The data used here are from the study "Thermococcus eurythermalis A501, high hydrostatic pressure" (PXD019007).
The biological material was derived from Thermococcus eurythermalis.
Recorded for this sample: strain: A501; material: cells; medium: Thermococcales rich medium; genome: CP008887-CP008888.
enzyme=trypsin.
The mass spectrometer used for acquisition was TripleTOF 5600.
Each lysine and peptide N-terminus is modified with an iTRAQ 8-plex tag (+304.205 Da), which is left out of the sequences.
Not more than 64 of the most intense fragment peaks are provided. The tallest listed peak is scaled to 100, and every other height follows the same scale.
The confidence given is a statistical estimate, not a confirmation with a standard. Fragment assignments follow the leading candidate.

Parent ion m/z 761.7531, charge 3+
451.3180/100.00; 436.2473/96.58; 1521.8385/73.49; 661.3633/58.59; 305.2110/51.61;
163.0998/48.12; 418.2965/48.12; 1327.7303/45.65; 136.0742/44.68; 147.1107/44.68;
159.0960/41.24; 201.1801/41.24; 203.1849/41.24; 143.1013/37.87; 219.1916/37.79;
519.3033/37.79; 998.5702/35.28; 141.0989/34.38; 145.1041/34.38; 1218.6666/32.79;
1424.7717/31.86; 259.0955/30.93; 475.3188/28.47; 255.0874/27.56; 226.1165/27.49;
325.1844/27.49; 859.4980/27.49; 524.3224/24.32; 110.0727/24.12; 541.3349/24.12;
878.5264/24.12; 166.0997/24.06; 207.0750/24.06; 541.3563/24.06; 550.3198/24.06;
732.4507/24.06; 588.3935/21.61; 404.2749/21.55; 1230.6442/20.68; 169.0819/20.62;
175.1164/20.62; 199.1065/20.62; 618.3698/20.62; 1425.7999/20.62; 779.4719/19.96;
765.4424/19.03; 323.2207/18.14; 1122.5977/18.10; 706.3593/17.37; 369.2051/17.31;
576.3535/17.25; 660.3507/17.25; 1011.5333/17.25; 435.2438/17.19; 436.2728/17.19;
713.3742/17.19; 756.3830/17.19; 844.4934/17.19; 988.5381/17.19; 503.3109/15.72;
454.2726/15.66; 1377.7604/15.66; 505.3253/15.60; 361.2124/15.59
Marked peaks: 175.1164: y1+ +R; 541.3563: y5+; 998.5702: y9+; 1230.6442: y11+ +TM; 1327.7303: y12+ +P; 1424.7717: y13+ +P; 436.2473: b1+ +M; 661.3633: b3+ +PQ; 859.4980: b5+ +VV; 524.3224: y5-NH3+; 325.1844: PQV internal; 305.2110: whole tag
Ranked matches:
- MPQVVPPTMTNLEPIVGR 90%
Modifications: only the fixed ones
Monoisotopic mass: 2282.2433 Da
Matched intensity: 24%
Backbone bonds with an ion: 8 of 17
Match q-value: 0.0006
Source protein: Large ribosomal subunit protein uL1 (rpl1, A0A097QTR0)
Observed mass: 2282.237 Da